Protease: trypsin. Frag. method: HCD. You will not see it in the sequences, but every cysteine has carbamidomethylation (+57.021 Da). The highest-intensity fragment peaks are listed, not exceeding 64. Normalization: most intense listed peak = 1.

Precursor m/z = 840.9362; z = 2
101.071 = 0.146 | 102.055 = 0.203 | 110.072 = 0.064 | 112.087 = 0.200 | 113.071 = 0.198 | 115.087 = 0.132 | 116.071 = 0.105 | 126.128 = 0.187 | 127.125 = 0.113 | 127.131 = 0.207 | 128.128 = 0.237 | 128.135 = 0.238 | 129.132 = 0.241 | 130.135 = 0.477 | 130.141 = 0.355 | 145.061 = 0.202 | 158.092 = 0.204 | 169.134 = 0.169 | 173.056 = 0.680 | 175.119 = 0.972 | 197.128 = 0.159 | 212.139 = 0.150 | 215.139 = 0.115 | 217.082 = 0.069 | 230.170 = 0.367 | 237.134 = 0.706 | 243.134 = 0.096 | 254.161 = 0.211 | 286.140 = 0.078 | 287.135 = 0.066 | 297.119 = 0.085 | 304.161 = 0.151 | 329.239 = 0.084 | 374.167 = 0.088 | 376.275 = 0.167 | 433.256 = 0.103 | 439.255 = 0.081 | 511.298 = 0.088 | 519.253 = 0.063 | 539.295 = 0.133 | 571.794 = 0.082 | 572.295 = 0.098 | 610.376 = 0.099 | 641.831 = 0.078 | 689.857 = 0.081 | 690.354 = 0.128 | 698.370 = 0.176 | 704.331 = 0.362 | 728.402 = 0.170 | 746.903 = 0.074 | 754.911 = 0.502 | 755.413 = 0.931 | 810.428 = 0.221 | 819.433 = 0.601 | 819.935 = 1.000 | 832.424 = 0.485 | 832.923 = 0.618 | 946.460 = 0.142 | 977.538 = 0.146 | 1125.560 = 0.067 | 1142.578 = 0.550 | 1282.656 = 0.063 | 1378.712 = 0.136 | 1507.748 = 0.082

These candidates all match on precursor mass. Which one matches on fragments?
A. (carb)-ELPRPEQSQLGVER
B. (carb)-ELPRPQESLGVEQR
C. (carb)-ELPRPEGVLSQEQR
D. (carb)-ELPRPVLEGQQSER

D - (carb)-ELPRPVLEGQQSER. Ion matches (b and y): 9 for A, 10 for B, 10 for C and 13 for D.

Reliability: high
Fragment assignments: 101.071: immonium Q; 102.055: immonium E; 112.087: immonium R-NH3; 145.061: a1+; 158.092: y1-NH3+; 173.056: b1+; 175.119: y1+; 286.140: b2+; 287.135: y2-NH3+; 304.161: y2+; 374.167: y3-NH3+; 439.255: internal-PVLE; 511.298: a4+; 519.253: y4+; 539.295: b4+; 571.794: y10++; 572.295: y10++ isotope; 689.857: y12-NH3++; 690.354: y12-NH3++ isotope; 698.370: y12++; 704.331: y6+; 754.911: y13++; 832.424: p-NH3++; 832.923: p-NH3++ isotope; 946.460: y8+; 977.538: b8+; 1125.560: y10-NH3+; 1142.578: y10+; 1378.712: y12-NH3+